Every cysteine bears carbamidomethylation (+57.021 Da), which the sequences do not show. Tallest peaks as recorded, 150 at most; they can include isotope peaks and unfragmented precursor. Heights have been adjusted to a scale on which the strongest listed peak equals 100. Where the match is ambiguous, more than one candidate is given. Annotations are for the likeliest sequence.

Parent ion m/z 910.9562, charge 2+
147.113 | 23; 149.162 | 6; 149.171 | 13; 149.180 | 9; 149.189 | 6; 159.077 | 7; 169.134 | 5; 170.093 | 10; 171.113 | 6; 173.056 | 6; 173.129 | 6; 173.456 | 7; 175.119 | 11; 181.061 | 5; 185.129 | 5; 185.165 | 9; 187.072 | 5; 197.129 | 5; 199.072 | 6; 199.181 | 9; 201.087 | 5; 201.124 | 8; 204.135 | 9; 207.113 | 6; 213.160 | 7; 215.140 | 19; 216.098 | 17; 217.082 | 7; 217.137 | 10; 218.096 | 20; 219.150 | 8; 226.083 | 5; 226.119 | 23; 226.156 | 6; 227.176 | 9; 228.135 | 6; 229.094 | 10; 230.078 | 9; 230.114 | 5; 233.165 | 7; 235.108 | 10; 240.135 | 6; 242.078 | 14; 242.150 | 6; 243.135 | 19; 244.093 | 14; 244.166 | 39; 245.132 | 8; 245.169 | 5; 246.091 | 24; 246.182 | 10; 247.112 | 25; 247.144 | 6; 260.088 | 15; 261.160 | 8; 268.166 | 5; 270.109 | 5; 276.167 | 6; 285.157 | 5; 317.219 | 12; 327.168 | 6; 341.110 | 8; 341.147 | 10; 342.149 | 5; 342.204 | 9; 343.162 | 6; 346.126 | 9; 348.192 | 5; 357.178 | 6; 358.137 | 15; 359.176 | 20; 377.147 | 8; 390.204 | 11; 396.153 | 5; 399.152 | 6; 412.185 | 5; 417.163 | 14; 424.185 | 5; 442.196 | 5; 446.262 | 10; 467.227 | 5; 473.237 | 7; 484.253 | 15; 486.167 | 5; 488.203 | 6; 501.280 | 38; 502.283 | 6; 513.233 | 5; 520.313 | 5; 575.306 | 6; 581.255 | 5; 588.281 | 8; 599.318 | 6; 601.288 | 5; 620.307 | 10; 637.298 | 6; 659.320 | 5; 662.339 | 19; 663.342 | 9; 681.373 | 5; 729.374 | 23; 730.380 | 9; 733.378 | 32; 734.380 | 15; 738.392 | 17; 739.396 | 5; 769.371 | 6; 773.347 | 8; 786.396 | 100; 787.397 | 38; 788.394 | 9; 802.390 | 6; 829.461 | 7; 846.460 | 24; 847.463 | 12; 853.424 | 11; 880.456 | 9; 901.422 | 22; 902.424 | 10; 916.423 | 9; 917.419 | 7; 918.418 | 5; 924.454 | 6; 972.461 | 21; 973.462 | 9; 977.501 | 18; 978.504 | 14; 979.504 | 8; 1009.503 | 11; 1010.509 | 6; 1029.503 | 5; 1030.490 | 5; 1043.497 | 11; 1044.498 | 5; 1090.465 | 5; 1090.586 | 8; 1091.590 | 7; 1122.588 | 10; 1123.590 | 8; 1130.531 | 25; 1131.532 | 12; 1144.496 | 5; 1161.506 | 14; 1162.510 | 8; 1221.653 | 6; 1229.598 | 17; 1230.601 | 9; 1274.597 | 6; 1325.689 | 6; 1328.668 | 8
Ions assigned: 147.113 is y1+; 244.166 is y2+; 473.237 is y4+; 620.307 is y5+; 880.456 is y7+; 1009.503 is y8+; 1122.588 is y9+; 1221.653 is y10+; 243.135 is b2+; 357.178 is b3+; 226.156 is y2-H2O+; 215.140 is a2+; 245.169 is y2+ M+1; 1010.509 is y8+ M+1; 1123.590 is y9+ M+1
Best match: LENNEVIEFLFNDPK (almost certain, 99%)
Modified residues: none | Chemical formula: C83H125N19O27 | Matched intensity: 11% | Bonds covered: 10 of 14 | Taxon: Fusobacterium nucleatum | Order not fixed by the main ion series: L1-E2, N4-E5, F9-L10, N12-D13

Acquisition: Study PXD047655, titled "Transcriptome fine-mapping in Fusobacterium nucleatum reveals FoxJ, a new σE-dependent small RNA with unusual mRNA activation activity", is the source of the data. Origin (species): Fusobacterium nucleatum subsp. nucleatum ATCC 23726. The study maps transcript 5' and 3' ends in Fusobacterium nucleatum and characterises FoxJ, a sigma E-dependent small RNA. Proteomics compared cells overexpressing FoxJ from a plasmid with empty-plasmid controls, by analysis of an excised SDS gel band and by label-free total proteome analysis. Sample details: strain: ATCC 23726; material: cells; genome: NZ_CP028109.1. Digestion: trypsin. The measurements used Orbitrap Fusion as the mass spectrometer and HCD for fragmentation.